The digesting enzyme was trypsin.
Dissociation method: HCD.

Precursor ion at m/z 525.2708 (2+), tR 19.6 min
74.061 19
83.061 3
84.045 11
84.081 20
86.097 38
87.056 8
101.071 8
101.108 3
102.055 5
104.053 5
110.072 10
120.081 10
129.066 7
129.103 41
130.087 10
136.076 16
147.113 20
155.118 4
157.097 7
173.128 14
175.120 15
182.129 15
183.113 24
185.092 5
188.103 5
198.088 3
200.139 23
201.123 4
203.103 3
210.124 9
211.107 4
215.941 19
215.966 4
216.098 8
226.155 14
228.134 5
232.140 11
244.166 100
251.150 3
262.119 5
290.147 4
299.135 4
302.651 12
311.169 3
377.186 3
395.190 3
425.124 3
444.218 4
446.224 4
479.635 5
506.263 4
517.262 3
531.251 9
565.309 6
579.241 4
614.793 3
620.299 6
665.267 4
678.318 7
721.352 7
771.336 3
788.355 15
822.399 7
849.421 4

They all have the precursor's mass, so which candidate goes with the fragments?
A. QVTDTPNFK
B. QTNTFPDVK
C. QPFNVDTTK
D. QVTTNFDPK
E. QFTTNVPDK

D; QVTTNFDPK. Compare the matched b and y ions: 4 for A, 1 for B, 1 for C, 7 for D and 2 for E.

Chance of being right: 0.90
Ions assigned: 74.061 -> imm T; 84.045 -> imm Q-NH3; 84.081 -> imm K-NH3; 87.056 -> imm N; 101.071 -> a1+; 101.108 -> imm K; 120.081 -> imm F; 129.103 -> y1-H2O+; 130.087 -> y1-NH3+; 147.113 -> y1+; 200.139 -> a2+; 210.124 -> b2-H2O+; 211.107 -> b2-NH3+; 226.155 -> y2-H2O+; 228.134 -> b2+; 244.166 -> y2+; 311.169 -> b3-H2O+; 506.263 -> y4+; 620.299 -> y5+; 721.352 -> y6+; 788.355 -> b7-H2O+; 822.399 -> y7+